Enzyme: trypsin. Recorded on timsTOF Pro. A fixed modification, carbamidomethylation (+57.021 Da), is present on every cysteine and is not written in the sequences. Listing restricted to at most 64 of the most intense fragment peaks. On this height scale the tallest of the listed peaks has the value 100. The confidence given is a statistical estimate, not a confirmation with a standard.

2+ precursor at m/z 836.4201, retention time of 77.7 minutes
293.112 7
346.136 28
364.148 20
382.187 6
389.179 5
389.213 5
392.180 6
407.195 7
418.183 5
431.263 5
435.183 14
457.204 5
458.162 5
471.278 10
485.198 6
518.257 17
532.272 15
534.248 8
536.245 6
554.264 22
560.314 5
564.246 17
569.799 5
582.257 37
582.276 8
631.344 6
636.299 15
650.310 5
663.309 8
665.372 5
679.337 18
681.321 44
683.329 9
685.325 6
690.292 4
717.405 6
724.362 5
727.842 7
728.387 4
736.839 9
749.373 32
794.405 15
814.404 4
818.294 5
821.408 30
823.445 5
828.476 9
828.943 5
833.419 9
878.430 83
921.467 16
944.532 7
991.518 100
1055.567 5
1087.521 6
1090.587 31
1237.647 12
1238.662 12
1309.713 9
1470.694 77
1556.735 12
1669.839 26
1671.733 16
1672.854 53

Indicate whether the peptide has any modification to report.
No modification to report.

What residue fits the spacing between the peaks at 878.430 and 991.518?
The distance between the peaks is 113.088, which fits the residue mass of leucine or isoleucine (L/I), 113.084.

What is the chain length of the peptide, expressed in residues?
Number of residues: 16.

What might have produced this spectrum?
EYAAFVLGAAFSSNPK
Reliability: firm, 99%

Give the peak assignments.
991.518 → y10
878.430 → y9
681.321 → b6
582.257 → b5
1090.587 → y11
821.408 → y8
346.136 → b3-H2O
364.148 → b3
679.337 → y6
564.246 → b5-H2O
794.405 → b7
532.272 → y5
435.183 → b4
1237.647 → y12
833.419 → b8-H2O
663.309 → b6-H2O
293.112 → b2
431.263 → int AFVL

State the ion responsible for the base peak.
It is y10 at m/z 991.518: the last 10 residues (LGAAFSSNPK), charge 1+.